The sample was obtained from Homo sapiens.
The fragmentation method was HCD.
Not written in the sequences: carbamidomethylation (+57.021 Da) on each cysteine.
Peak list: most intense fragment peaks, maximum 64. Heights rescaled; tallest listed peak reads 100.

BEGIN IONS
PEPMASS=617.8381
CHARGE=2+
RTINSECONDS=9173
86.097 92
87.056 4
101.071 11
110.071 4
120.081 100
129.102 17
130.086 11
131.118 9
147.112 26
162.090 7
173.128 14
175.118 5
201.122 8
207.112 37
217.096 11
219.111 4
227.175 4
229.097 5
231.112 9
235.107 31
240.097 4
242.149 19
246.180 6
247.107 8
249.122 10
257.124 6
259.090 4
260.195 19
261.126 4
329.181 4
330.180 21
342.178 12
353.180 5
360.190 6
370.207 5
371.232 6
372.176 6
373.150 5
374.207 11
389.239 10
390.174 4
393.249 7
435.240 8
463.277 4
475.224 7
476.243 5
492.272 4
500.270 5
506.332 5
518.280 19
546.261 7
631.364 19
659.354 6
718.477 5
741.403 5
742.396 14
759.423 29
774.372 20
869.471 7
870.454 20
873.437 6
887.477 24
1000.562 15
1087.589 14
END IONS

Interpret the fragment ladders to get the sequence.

From precursor m/z 617.8381 and charge 2+, the neutral mass comes to 1233.662 Da.

y-ion ladder, read starting at the C-terminus, from H2O plus a proton (19.018):
y1 147.112: +128.094 = K
y2 260.195: +113.083 = L/I
y3 389.239: +129.044 = E
y4 518.280: +129.041 = E
y5 631.364: +113.084 = L/I
y6 759.423: +128.059 = Q
y7 887.477: +128.054 = Q
y8 1000.562: +113.085 = L/I
y9 1087.589: +87.027 = S
The whole peptide (MH+) lies 147.08 above the last y ion, matching F

b series, reading in from the N-terminus, initial value a proton (1.007):
b2 235.107: +234.100 = a gap that fits A + Y, or F + S, or H + P (order open)
b4 476.243: +241.136 = a gap that fits L/I + Q (order open)

It matches FSLQQIEELK, which is 1233.661 Da by calculation. The mass differences alone cannot distinguish L from I.

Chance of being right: 99%
Fragment ions: immonium L/I at 86.097 | immonium Q at 101.071 | immonium F at 120.081 | y1-H2O at 129.102 | y1-NH3 at 130.086 | y1 at 147.112 | int(SL-CO) at 173.128 | int(SL) at 201.122 | a2 at 207.112 | b2-H2O at 217.096 | b2 at 235.107 | int(LQ) at 242.149 | int(QQ) at 257.124 | int(EE) at 259.090 | y2 at 260.195 | int(SLQ) at 329.181 | b3-H2O at 330.180 | int(LQQ) at 370.207 | y3-H2O at 371.232 | int(IEE) at 372.176 | y3 at 389.239 | y7-H2O++ at 435.240 | b4 at 476.243 | y8-NH3++ at 492.272 | y4-H2O at 500.270 | y4 at 518.280 | y5 at 631.364 | y6-H2O at 741.403 | y6-NH3 at 742.396 | y6 at 759.423 | y7-H2O at 869.471 | y7-NH3 at 870.454 | y7 at 887.477 | y8 at 1000.562 | y9 at 1087.589